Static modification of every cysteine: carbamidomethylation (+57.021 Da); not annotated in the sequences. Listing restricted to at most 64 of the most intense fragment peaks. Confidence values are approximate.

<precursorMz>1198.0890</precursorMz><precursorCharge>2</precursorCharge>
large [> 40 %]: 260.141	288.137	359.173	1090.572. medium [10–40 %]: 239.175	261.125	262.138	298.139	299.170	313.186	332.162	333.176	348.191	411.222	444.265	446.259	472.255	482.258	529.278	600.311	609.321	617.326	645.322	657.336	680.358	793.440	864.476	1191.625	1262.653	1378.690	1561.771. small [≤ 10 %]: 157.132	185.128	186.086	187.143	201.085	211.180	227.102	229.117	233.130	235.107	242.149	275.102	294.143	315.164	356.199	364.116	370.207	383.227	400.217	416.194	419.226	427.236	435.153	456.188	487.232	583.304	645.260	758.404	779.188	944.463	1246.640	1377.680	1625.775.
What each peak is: 262.14: y2 +DK, 333.18: y3 +A, 446.26: y4 +L, 609.32: y5 +Y, 680.36: y6 +A, 793.44: y7 +I, 864.48: y8 +A, 1090.57: y10 +PE, 1191.63: y11 +T, 1262.65: y12 +A, 1377.68: y13 +D, 1625.78: y15 +TM(+15.99), 288.14: b2 +(+43.01)-ML, 359.17: b3 +A, 472.26: b4 +L, 600.31: b5 +Q, 657.34: b6 +G, 315.16: y3-18, 1561.77: y15-64, 260.14: a2, 444.27: a4, 157.13: internal LA-28, 185.13: internal LA, 186.09: internal QG, 201.09: internal EA, 227.10: internal PE, 235.11: internal AY, 242.15: internal LQ, 298.14: internal PEA, 299.17: internal LQG, 313.19: internal ALQ, 348.19: internal IAY, 364.12: internal TM(+15.99)D, 370.21: internal ALQG, 400.22: internal QGIT, 411.22: internal PEAI, 419.23: internal AIAY, 435.15: internal TM(+15.99)DA, 482.26: internal PEAIA, 645.32: internal PEAIAY
Peptide call: (+43.01)-MLALQGITM(+15.99)DATPEAIAYLADK
Probability correct: 90%
Could also be: nothing close
Modified residues: carbamylation on the N-terminus and oxidation on M9
Formula: C104H171N25O35S2
Monoisotopic mass: 2394.1811 Da
Mass error: -7.4 ppm
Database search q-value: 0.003
Source protein: Chaperone protein ClpB (clpB, A5FED1)
Location: 789-810
Neutral mass: 2394.163 Da
Stretches of unproven order: M1-L2, T8-M9, P13-E14, D21-K22

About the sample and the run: Taxon: Flavobacterium johnsoniae UW101. Digestion of the proteins employed trypsin. Run on Orbitrap Fusion Lumos.